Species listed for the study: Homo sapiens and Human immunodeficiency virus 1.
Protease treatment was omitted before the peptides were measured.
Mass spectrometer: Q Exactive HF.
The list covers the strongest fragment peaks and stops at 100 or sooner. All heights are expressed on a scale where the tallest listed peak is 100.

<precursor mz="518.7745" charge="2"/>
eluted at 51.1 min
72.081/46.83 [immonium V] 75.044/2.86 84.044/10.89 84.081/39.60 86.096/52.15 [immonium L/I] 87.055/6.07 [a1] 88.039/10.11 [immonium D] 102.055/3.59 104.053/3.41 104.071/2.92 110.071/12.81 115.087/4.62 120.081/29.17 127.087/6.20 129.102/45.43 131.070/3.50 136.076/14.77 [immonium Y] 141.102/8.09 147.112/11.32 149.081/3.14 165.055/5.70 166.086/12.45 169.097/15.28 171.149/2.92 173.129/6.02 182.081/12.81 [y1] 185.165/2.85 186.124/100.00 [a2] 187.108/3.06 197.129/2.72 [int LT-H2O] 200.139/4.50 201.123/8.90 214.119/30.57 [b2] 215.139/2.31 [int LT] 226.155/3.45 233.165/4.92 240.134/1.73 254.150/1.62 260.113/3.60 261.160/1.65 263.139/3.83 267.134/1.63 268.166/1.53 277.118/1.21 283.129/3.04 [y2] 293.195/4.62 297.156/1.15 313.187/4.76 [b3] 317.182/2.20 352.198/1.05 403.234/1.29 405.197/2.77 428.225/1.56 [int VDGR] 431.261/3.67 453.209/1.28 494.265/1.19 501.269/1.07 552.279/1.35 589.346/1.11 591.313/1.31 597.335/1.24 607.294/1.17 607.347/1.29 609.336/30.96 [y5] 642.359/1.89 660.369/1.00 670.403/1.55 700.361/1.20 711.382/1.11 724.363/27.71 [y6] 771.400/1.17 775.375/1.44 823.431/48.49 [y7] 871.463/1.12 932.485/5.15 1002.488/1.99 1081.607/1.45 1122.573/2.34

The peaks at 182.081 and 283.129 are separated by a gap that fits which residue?
The gap is 101.048, which matches threonine (T), residue mass 101.048.

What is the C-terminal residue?
Tyrosine, Y.

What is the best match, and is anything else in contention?
NVVDGRLTY
Estimated confidence: confident
Alternative assignments: none

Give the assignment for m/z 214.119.
The ion b2 accounts for m/z 214.119: the first 2 residues (NV), charge 1+.

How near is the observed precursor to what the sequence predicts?
The error is -0.4 ppm relative to the theoretical m/z of 518.7747.